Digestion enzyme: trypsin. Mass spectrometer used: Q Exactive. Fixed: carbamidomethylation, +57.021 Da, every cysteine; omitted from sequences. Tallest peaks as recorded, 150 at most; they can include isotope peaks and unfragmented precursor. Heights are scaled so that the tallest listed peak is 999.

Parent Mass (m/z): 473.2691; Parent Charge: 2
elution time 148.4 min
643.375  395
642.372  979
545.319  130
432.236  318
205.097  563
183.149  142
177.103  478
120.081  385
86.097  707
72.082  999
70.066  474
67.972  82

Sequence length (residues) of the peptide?
Peptide length = 8 residues.

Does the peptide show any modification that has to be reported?
No, there is none to report.

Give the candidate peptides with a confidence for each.
GFVPIWAR, 0.99

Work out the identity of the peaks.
{"70.07": "imm P", "72.08": "imm V", "86.10": "imm L/I", "120.08": "imm F", "177.10": "a2", "205.10": "b2", "432.24": "y3", "545.32": "y4", "642.37": "y5", "643.38": "y5 iso1"}

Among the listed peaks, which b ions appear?
b2.

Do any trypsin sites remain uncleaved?
No missed sites.

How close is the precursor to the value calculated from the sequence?
Referenced to the computed m/z of 473.2689, the error is +0.4 ppm.